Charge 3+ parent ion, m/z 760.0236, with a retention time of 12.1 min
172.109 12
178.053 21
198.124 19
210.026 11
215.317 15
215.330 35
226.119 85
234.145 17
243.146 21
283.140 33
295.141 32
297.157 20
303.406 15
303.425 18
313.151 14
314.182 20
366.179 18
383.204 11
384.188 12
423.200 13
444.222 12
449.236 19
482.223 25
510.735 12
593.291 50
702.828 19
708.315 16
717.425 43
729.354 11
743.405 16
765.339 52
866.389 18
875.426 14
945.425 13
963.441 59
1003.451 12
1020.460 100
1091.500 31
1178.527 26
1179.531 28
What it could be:
  (carb)-KAASATSSAGPQSAGPTGDGSSQSK (confidence 0.70)
  K(carb)AASATSSAGPQSAGPTGDGSSQSK (confidence 0.20)
Positional isomers that this scan does not fully resolve.
Neutral mass: 2277.049 Da
Annotation (top candidate):
172.11 b1
226.12 b2-NH3
234.15 y2
243.15 b2
283.14 internal-GPQ
295.14 internal-PQS-H2O
297.16 b3-NH3
313.15 internal-PQS
314.18 b3
383.20 b4-H2O
384.19 b4-NH3
449.24 y4
482.22 y10^2
510.74 y11^2
593.29 y6
708.32 y7
729.35 b8-H2O
765.34 y8
866.39 y9
875.43 b10
945.43 y10-H2O
963.44 y10
1020.46 y11
1091.50 y12
1178.53 y13
1179.53 y13 iso1

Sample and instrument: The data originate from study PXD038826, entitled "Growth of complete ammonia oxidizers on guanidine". Species: Candidatus Nitrospira inopinata. The sample was digested using trypsin. Instrument and fragmentation method: Q Exactive HF, HCD.